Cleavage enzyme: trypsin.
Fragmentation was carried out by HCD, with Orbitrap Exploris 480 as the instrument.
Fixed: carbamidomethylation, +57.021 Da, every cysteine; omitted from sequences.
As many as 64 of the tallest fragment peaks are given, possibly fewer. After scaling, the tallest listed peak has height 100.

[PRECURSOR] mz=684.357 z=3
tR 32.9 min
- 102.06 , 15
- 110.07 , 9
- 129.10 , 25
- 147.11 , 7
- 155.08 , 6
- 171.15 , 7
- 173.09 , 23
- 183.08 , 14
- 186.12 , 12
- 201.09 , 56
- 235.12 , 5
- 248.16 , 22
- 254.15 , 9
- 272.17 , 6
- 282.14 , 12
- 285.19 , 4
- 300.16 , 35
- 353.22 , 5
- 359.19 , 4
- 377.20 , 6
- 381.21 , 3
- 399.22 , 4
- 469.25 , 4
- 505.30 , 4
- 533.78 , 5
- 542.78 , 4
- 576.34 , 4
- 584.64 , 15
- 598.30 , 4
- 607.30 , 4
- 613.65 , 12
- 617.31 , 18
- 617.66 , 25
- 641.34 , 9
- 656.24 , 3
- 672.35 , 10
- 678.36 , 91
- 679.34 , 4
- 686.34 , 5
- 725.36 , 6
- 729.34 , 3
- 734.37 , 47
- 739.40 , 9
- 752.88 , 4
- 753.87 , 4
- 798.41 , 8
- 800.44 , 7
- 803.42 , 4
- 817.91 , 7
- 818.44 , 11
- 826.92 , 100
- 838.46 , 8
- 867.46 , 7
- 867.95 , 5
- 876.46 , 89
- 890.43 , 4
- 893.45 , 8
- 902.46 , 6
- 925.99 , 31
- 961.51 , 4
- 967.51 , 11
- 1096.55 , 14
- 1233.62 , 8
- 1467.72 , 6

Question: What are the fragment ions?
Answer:
y1 +K	147.11
y2 +T	248.16
y3 +E	377.20
y4 +K	505.30
y5 +A	576.34
y6 +Y	739.40
y7 +V	838.46
y8 +E	967.51
y9 +E	1096.55
y10 +H	1233.62
y10^2	617.31
y12 +PH	1467.72
y12^2	734.37
y13^2 +K	798.41
y14^2 +G	826.92
y15^2 +V	876.46
y15^3	584.64
y16^2 +V	925.99
y16^3	617.66
y17^2 +A	961.51
y17^3	641.34
b2 +EA	201.09
b3 +V	300.16
b4 +V	399.22
b10^2	542.78
b11^2 +E	607.30
b16^2	902.46
y1-H2O	129.10
y3-H2O	359.19
y12-H2O^2	725.36
y14-H2O^2	817.91
y15-NH3^2	867.95
b2-H2O	183.08
b3-H2O	282.14
b4-H2O	381.21
b8-H2O	800.44
b9-H2O^2	469.25
b10-H2O^2	533.78
b11-H2O^2	598.30
b16-H2O^2	893.45
a1	102.06
a2	173.09
p-H2O^3	678.36
GK internal	186.12
PH internal	235.12
VGK internal	285.19
imm. H	110.07

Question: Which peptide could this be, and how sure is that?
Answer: EAVVGKPHHEEVYAKETK - very strong, 99%